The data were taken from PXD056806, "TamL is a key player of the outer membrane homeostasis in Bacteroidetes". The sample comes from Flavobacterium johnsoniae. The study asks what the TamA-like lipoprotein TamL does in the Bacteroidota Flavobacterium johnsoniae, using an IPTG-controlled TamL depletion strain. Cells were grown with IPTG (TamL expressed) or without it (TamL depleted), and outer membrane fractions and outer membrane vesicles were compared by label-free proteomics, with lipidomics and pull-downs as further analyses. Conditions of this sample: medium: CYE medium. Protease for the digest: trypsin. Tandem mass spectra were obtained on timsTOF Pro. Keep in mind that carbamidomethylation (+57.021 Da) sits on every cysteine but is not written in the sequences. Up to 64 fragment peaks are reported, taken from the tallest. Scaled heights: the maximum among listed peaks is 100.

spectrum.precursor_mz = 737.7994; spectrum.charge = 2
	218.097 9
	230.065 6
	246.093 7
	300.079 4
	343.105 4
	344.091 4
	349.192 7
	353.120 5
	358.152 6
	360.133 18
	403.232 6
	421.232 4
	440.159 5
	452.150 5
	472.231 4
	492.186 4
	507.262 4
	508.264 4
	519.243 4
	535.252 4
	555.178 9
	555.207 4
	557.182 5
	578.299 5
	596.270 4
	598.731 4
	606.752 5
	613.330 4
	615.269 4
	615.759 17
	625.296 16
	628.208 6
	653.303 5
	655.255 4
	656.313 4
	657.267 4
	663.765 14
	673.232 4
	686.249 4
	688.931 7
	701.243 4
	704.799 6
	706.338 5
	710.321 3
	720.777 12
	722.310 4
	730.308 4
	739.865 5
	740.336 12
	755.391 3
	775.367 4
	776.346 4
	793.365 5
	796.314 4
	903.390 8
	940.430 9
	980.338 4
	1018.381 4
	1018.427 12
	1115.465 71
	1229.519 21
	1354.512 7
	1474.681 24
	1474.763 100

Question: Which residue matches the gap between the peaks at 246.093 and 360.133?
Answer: That is a gap of 114.040, so it matches asparagine (N) (residue mass 114.043).

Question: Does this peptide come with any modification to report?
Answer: No, nothing to report.

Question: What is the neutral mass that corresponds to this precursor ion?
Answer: 1473.584 Da, from (m/z − 1.00728) × 2.

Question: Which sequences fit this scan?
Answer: MNNPDYDFEMAK 99%

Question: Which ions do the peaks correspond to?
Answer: 349.19 [y3], 625.30 [y5], 740.34 [y6], 903.39 [y7], 1018.43 [y8], 1115.47 [y9], 1229.52 [y10], 615.27 [y10²⁺], 246.09 [b2], 360.13 [b3], 722.31 [y6-H2O], 606.75 [y10-NH3²⁺], 663.77 [y11-NH3²⁺], 343.11 [b3-NH3], 440.16 [b4-NH3], 555.18 [b5-NH3], 980.34 [b8-NH3], 218.10 [a2], 555.21 [int YDFE]

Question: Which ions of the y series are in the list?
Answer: y3, y5, y6, y7, y8, y9 and y10.

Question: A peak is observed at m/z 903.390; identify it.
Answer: Ion: y7. m/z: 903.390. Corresponds to the last 7 residues (YDFEMAK), charge 1+.